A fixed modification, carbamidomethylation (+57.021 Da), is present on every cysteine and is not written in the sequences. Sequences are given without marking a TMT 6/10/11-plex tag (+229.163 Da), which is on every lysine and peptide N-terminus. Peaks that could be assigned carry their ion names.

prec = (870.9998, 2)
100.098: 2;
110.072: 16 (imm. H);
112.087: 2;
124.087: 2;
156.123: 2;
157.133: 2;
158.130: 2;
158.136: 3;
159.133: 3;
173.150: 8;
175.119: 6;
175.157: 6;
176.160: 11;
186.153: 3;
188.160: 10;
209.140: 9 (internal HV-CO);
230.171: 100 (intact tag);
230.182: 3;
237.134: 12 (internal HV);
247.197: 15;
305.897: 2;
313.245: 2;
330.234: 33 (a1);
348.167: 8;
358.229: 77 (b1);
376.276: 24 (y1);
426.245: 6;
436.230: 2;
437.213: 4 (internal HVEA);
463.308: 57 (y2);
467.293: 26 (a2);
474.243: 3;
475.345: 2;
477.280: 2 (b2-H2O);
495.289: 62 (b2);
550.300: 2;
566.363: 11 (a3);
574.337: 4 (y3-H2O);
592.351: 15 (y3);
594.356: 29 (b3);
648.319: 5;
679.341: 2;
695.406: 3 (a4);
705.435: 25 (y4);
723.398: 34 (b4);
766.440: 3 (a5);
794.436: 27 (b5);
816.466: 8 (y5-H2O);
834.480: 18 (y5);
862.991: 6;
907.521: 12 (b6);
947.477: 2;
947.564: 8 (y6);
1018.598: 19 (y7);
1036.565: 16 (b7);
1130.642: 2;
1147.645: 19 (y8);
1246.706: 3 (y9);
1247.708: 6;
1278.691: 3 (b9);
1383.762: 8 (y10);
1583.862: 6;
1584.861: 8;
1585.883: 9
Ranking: {"QHVEAIELESK": "near certain"}
Theoretical neutral mass: 1739.9823 Da
Precursor error: +1.6 ppm
Explained intensity: 82%
Measured neutral mass: 1739.985 Da
Stretches of unproven order: none

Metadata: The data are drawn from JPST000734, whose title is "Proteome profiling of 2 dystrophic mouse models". The sample was sourced from Mus musculus. Sample conditions: strain: C57BL/6 background; material: tibialis anterior muscle; health: mixed: healthy and Duchenne muscular dystrophy models; time: 16 weeks of age; multiplexed genotypes: wild type, mdx, mdx52 (3 mice each); fraction: IEF fraction 70. Digested with trypsin. The instrument was Q Exactive, and the fragmentation method was HCD.